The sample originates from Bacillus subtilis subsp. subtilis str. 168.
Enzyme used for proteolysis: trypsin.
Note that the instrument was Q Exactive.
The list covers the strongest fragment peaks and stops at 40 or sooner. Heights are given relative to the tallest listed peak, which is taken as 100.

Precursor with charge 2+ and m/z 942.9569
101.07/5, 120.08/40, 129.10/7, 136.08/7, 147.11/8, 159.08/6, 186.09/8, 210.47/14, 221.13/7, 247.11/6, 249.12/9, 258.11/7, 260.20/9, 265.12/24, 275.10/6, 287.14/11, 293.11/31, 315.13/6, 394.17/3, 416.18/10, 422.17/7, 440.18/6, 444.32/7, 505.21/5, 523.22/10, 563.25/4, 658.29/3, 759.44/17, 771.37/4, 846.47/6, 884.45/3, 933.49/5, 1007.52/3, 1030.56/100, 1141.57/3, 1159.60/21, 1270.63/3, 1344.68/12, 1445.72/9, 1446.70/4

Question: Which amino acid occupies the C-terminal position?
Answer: K, that is, lysine.

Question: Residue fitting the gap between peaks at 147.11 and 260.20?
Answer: The difference is 113.09, which corresponds to leucine or isoleucine (L/I), residue mass 113.08.

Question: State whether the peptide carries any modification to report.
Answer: No reportable modification.

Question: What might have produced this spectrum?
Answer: EYFTGQEPSSPSMALLK, almost certain

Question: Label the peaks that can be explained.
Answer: 147.11 is y1; 260.20 is y2; 444.32 is y4; 759.44 is y7; 846.47 is y8; 933.49 is y9; 1030.56 is y10; 1159.60 is y11; 1344.68 is y13; 1445.72 is y14; 293.11 is b2; 440.18 is b3; 129.10 is y1-H2O; 1270.63 is y12-NH3; 275.10 is b2-H2O; 422.17 is b3-H2O; 523.22 is b4-H2O; 265.12 is a2; 159.08 is internal TG; 186.09 is internal GQ; 221.13 is internal FT-CO; 249.12 is internal FT; 258.11 is internal QE; 287.14 is internal TGQ; 315.13 is internal GQE; 416.18 is internal TGQE; 101.07 is Imm-Q; 120.08 is Imm-F; 136.08 is Imm-Y

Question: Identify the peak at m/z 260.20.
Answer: m/z 260.20 is assigned as y2, that is, the last 2 residues (LK), charge 1+.